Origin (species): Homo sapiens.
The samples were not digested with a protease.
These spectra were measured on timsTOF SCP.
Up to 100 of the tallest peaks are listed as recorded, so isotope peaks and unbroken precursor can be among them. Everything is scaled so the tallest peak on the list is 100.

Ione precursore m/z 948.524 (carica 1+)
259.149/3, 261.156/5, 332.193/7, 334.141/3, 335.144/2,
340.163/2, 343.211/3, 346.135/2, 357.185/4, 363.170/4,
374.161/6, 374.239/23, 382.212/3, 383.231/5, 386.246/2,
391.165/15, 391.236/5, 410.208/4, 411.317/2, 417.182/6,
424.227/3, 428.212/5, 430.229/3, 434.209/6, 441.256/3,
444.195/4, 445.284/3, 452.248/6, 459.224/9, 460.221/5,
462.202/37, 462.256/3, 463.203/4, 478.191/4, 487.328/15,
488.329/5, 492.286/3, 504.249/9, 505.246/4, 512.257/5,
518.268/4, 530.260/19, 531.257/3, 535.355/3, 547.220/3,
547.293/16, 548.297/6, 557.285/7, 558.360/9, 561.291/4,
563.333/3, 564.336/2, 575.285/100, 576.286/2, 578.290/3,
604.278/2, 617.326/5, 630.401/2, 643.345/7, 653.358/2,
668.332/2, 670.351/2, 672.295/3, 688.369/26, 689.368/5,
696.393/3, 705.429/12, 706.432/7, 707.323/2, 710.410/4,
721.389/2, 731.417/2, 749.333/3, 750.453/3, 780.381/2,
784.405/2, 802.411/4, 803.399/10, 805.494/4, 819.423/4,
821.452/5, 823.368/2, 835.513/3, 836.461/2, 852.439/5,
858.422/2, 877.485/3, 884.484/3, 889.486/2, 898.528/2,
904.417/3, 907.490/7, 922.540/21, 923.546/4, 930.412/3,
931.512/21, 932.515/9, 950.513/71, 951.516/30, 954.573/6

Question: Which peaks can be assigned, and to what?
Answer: [(261.156, "y2"), (374.239, "y3"), (487.328, "y4"), (558.360, "y5"), (705.429, "y6"), (877.485, "y8"), (391.165, "b4"), (462.202, "b5"), (575.285, "b6"), (688.369, "b7"), (802.411, "b8"), (444.195, "b5-H2O"), (557.285, "b6-H2O"), (670.351, "b7-H2O"), (784.405, "b8-H2O"), (363.170, "a4"), (434.209, "a5"), (547.293, "a6"), (931.512, "precursor-NH3"), (332.193, "int FAL"), (334.141, "int DFA"), (445.284, "int FALI"), (463.203, "b5 isotope"), (488.329, "y4 isotope"), (548.297, "a6 isotope"), (576.286, "b6 isotope"), (689.368, "b7 isotope"), (706.432, "y6 isotope"), (932.515, "precursor-NH3 isotope")]

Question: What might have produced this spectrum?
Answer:
#1 AGDFALINK (0.99)

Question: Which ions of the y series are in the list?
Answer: y2, y3, y4, y5, y6 and y8.